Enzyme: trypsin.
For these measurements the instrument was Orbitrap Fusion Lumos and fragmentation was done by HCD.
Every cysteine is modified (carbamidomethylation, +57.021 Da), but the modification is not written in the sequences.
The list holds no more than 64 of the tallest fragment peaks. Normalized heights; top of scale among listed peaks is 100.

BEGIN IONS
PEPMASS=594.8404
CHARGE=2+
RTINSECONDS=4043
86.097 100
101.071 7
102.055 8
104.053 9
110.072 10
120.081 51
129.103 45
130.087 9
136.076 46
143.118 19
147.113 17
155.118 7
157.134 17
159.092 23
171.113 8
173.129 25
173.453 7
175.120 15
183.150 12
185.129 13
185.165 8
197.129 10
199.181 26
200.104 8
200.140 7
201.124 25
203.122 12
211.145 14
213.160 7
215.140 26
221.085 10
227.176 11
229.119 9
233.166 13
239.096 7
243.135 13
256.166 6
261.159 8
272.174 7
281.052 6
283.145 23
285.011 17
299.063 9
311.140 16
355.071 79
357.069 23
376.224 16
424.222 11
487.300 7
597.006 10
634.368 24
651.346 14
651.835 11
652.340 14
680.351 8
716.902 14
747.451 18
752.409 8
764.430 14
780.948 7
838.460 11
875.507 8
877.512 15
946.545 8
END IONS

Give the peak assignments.
175.120	y1
487.300	y4
634.368	y5
747.451	y6
875.507	y7
946.545	y8
243.135	b2
424.222	b4-H2O
102.055	a1
215.140	a2
86.097	imm(L/I)
101.071	imm(Q)
120.081	imm(F)

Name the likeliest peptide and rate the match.
- ELAQIFQALR, 0.99